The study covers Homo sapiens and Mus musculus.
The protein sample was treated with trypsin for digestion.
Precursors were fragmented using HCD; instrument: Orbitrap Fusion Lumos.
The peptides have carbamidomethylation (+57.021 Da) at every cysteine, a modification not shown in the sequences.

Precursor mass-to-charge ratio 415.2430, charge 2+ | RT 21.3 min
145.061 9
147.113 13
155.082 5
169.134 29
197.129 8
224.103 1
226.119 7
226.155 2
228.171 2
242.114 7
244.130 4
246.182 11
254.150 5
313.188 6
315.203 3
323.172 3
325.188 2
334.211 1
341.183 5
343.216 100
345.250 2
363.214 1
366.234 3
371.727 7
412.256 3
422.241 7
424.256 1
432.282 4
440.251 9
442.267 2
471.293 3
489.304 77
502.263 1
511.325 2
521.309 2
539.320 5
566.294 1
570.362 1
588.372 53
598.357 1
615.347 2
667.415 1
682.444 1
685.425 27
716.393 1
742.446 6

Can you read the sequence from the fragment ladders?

The precursor ion at m/z 415.2430 carries charge 2+, so its neutral mass is 828.471 Da.

Series: y; read from: C-terminus; start: water plus a proton (19.018):
y1 147.113: +128.095 = K
y2 246.182: +99.069 = V
y3 345.250: +99.068 = V
y4 432.282: +87.032 = S
y5 489.304: +57.022 = G
y6 588.372: +99.068 = V
y7 685.425: +97.053 = P
y8 742.446: +57.021 = G
Delta (MH+ - last y): 87.03 = S

Reading from the N-terminal end, the b series starts at a proton (1.007):
b2 145.061: +144.054 = a gap, perhaps G + S
b3 242.114: +97.053 = P
b4 341.183: +99.069 = V

The peptide SGPVGSVVK is the match, with a theoretical mass of 828.471 Da.

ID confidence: 99%
Labelled peaks: 147.113 -> y1 | 246.182 -> y2 | 345.250 -> y3 | 432.282 -> y4 | 489.304 -> y5 | 588.372 -> y6 | 685.425 -> y7 | 343.216 -> y7^2+ | 742.446 -> y8 | 371.727 -> y8^2+ | 145.061 -> b2 | 242.114 -> b3 | 341.183 -> b4 | 228.171 -> y2-H2O | 471.293 -> y5-H2O | 570.362 -> y6-H2O | 667.415 -> y7-H2O | 334.211 -> y7-H2O^2+ | 363.214 -> y8-NH3^2+ | 224.103 -> b3-H2O | 323.172 -> b4-H2O | 566.294 -> b7-H2O | 313.188 -> a4 | 155.082 -> internal GP | 169.134 -> internal PV-CO | 197.129 -> internal PV | 226.119 -> internal VGS-H2O | 244.130 -> internal VGS | 254.150 -> internal GPV | 440.251 -> internal PVGSV | 539.320 -> internal PVGSVV